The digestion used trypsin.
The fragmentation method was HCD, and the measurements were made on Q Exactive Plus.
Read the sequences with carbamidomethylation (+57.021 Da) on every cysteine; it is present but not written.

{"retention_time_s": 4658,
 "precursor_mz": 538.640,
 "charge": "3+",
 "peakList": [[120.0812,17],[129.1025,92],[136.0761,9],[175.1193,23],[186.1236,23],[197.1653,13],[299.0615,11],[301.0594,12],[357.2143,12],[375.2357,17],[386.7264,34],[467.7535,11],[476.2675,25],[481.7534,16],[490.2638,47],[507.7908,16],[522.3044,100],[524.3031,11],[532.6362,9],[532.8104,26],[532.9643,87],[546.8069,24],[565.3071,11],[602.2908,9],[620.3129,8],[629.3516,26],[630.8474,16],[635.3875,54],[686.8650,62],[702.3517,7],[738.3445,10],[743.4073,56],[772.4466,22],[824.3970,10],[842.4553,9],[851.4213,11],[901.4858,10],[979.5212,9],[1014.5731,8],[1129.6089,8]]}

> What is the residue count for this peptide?
A total of 13 residues.

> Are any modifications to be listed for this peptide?
No reportable modification.

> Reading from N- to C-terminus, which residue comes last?
That is arginine (R).

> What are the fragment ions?
175.1193 is y1 +R, 375.2357 is y3 +SL, 522.3044 is y4 +F, 635.3875 is y5 +I, 772.4466 is y6 +H, 386.7264 is y6^2, 901.4858 is y7 +E, 1014.5731 is y8 +L, 507.7908 is y8^2, 1129.6089 is y9 +D, 565.3071 is y9^2, 629.3516 is y10^2 +K, 686.8650 is y11^2 +D, 743.4073 is y12^2 +L, 357.2143 is b3 +KLD, 842.4553 is b7, 979.5212 is b8 +H, 490.2638 is b8^2, 546.8069 is b9^2 +I, 481.7534 is b8-NH3^2, 532.6362 is prec-H2O^3, 532.9643 is prec-NH3^3, 120.0812 is imm F

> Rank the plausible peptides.
KLDKDLEHIFSLR
How sure: 99%

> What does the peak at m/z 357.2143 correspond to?
Peak m/z 357.2143 -> b3: the first 3 residues (KLD), charge 1+.

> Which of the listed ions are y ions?
y1, y3, y4, y5, y6, y7, y8, y9, y10, y11 and y12.